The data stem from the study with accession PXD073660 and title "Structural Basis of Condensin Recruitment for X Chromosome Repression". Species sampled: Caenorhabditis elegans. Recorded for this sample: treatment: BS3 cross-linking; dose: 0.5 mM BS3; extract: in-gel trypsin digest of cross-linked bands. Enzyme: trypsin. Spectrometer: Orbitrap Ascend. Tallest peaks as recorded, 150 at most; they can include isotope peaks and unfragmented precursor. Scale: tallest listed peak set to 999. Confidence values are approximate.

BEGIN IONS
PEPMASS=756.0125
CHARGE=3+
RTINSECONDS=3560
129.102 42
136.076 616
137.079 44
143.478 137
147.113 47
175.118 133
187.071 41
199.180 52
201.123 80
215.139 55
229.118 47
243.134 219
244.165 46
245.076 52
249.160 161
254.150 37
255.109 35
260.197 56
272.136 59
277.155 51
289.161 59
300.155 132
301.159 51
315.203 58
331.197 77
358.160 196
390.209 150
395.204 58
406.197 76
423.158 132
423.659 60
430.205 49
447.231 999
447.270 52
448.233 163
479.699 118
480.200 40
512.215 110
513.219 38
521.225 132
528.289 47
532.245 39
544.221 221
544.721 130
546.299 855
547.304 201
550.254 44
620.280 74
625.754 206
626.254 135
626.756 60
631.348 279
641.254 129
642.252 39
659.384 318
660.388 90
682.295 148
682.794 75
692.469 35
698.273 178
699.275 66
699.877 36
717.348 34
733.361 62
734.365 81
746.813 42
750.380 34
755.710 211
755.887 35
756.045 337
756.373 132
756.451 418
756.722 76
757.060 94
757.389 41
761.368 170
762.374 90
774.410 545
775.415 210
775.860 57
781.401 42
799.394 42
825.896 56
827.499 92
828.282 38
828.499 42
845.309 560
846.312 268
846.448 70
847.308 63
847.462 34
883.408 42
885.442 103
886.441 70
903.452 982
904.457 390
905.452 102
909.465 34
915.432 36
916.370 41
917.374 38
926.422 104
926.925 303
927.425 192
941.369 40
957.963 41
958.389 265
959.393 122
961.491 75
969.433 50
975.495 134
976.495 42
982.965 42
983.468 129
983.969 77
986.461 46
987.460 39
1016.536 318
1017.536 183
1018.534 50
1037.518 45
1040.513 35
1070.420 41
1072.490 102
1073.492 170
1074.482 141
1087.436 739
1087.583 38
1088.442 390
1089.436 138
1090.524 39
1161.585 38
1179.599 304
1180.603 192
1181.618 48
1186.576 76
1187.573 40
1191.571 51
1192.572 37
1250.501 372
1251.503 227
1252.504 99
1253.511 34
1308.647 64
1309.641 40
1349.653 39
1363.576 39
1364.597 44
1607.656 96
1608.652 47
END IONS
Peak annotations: imm Y = 136.076 | imm Y isotope = 137.079 | y1+ = 175.118 | int. EG = 187.071 | int. DI-CO = 201.123 | int. LE-CO = 215.139 | int. DI = 229.118 | int. LE = 243.134 | int. ED = 245.076 | int. YI-CO = 249.160 | y2-NH3+ = 272.136 | int. YI = 277.155 | y2+ = 289.161 | int. IED = 358.160 | y3+ = 390.209 | int. LEY = 406.197 | y4-NH3+ = 430.205 | y4+ = 447.231 | y4+ isotope = 448.233 | b4+ = 512.215 | b4+ isotope = 513.219 | int. YIED = 521.225 | y5-H2O+ = 528.289 | y5+ = 546.299 | y5+ isotope = 547.304 | b5+ = 641.254 | b5+ isotope = 642.252 | y6+ = 659.384 | y6+ isotope = 660.388 | b6+ = 698.273 | b6+ isotope = 699.275 | y7+ = 774.410 | y7+ isotope = 775.415 | b7-NH3+ = 828.282 | b7+ = 845.309 | b7+ isotope = 846.312 | y8-H2O+ = 885.442 | y8-H2O+ isotope = 886.441 | y8+ = 903.452 | y8+ isotope = 904.457 | y8+ 2nd isotope = 905.452 | b8-NH3+ = 941.369 | b8+ = 958.389 | b8+ isotope = 959.393 | y9+ = 1016.536 | y9+ isotope = 1017.536 | y9+ 2nd isotope = 1018.534 | b9+ = 1087.436 | b9+ isotope = 1088.442 | b9+ 2nd isotope = 1089.436 | y10-H2O+ = 1161.585 | y10+ = 1179.599 | y10+ isotope = 1180.603 | b10+ = 1250.501 | b10+ isotope = 1251.503 | b10+ 2nd isotope = 1252.504 | b10+ 3rd isotope = 1253.511 | y11+ = 1308.647 | y11+ isotope = 1309.641 | b11+ = 1363.576 | b13+ = 1607.656 | b13+ isotope = 1608.652
Proposed sequence: NPNE[Carbamidomethyl]EGM[Oxidation]LEYIEDIVGTNR 40%; [Carbamidomethyl]-NPNEEGM[Oxidation]LEYIEDIVGTNR 20%; NPNEE[Carbamidomethyl]GM[Oxidation]LEYIEDIVGTNR 5%; PNNE[Carbamidomethyl]EGM[Oxidation]LEYIEDIVGTNR 5%